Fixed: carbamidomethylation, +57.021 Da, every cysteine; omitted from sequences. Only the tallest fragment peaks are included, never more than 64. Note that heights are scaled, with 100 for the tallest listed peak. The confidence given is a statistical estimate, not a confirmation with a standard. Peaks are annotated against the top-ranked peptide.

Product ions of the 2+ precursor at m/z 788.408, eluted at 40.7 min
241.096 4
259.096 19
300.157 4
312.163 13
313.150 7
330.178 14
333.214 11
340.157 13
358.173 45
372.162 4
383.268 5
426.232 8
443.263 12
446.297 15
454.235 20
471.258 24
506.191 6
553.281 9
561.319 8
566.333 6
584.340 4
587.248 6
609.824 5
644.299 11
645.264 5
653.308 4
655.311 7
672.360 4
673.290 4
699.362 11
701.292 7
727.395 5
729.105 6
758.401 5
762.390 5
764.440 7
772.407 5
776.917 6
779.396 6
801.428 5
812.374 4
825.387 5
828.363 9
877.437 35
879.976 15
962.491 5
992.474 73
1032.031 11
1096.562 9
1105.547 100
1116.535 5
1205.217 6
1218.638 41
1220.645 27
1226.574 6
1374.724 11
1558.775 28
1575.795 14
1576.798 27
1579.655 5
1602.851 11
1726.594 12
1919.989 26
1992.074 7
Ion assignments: {"y3": 333.21, "y4": 446.30, "y5": 561.32, "y7": 877.44, "y8": 992.47, "y9": 1105.55, "y9++": 553.28, "y10": 1218.64, "y10++": 609.82, "y12": 1374.72, "b4": 358.17, "b5": 471.26, "b6": 584.34, "b7": 699.36, "b3-H2O": 241.10, "b4-H2O": 340.16, "b5-NH3": 454.24, "b6-H2O": 566.33, "b11-NH3": 1226.57, "a4": 330.18, "a5": 443.26, "precursor-H2O++": 779.40, "precursor": 1575.80, "internal GVIL": 383.27}
Proposed sequence: SNGVILDNW[Oxidation]DLSVK
Certainty: likely

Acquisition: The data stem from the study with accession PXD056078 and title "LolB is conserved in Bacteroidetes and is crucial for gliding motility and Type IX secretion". The sample analysed here came from Flavobacterium johnsoniae. The proteins had been digested by trypsin. Source instrument: timsTOF Pro.